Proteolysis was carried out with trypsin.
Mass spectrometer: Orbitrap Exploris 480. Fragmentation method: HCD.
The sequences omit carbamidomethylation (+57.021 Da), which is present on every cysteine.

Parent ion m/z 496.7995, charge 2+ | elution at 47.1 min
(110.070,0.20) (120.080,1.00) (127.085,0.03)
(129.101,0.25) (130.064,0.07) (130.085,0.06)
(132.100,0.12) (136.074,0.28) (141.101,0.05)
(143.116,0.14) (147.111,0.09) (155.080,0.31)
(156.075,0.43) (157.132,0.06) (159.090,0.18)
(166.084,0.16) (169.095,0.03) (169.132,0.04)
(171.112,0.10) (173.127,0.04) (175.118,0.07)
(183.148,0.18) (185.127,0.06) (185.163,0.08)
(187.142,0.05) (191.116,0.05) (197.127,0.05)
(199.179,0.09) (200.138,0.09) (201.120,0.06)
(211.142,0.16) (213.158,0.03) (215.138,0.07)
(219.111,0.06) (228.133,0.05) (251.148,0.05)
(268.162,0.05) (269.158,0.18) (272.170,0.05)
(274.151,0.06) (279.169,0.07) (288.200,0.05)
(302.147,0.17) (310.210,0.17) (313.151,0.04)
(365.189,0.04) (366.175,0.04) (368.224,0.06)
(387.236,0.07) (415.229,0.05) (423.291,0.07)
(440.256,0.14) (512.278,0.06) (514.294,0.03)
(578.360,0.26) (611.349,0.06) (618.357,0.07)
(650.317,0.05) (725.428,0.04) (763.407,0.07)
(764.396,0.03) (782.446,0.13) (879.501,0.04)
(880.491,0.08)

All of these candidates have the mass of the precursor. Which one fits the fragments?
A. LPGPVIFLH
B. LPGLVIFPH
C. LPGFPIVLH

C
b and y ions matched in the spectrum: 8 for A, 7 for B and 12 for C.

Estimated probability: 95%
Peak annotations: imm(H) (110.070); imm(F) (120.080); PG-CO internal (127.085); PG internal (155.080); y(1) (156.075); a(2) (183.148); IV-CO internal (185.163); b(2) (211.142); IV internal (213.158); y(2)-H2O (251.148); b(3) (268.162); y(2) (269.158); PGF internal (302.147); PIV internal (310.210); y(3) (368.224); a(4) (387.236); b(4) (415.229); PIVL internal (423.291); y(8)(2+) (440.256); b(5) (512.278); y(5) (578.360); PGFPIV internal (611.349); y(6) (725.428); y(7) (782.446); y(8) (879.501)